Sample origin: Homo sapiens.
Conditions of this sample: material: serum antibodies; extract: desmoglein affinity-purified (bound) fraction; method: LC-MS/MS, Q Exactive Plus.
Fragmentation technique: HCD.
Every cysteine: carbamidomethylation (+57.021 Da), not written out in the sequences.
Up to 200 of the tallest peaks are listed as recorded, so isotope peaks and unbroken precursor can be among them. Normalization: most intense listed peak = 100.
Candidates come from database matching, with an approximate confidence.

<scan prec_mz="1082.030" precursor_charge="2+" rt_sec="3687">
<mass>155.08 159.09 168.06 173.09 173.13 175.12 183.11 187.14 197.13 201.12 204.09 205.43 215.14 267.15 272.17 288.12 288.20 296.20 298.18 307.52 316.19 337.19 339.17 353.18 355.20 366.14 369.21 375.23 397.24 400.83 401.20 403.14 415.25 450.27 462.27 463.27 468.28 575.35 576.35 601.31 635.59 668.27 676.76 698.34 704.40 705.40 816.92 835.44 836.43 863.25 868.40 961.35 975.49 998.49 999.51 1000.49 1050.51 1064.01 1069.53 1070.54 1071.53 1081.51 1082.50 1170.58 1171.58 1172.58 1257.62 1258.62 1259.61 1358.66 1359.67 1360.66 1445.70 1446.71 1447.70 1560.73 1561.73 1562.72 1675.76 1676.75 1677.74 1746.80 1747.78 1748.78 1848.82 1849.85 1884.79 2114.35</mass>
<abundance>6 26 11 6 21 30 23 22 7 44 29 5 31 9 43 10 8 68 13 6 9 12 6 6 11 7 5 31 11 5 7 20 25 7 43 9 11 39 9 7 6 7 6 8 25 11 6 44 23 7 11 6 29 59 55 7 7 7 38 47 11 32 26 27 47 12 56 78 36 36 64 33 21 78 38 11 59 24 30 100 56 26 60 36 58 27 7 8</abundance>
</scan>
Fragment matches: 175.12 -> y1, 187.14 -> a2, 197.13 -> b2-18, 215.14 -> b2, 288.20 -> y2, 298.18 -> b3-18, 316.19 -> b3, 375.23 -> y3, 462.27 -> y4, 463.27 -> y4 isotope, 575.35 -> y5, 576.35 -> y5 isotope, 704.40 -> y6, 705.40 -> y6 isotope, 835.44 -> y7, 836.43 -> y7 isotope, 998.49 -> y8, 999.51 -> y8 isotope, 1069.53 -> y9, 1070.54 -> y9 isotope, 1170.58 -> y10, 1257.62 -> y11, 1258.62 -> y11 isotope, 1358.66 -> y12, 1445.70 -> y13
Match: TITRDMSTSTAYMELSSLR
Confidence: very high, 99%
Bond coverage: 15 of 18
Measured neutral mass: 2162.045 Da
Order not shown by the fragments: T1-I2, R4-M6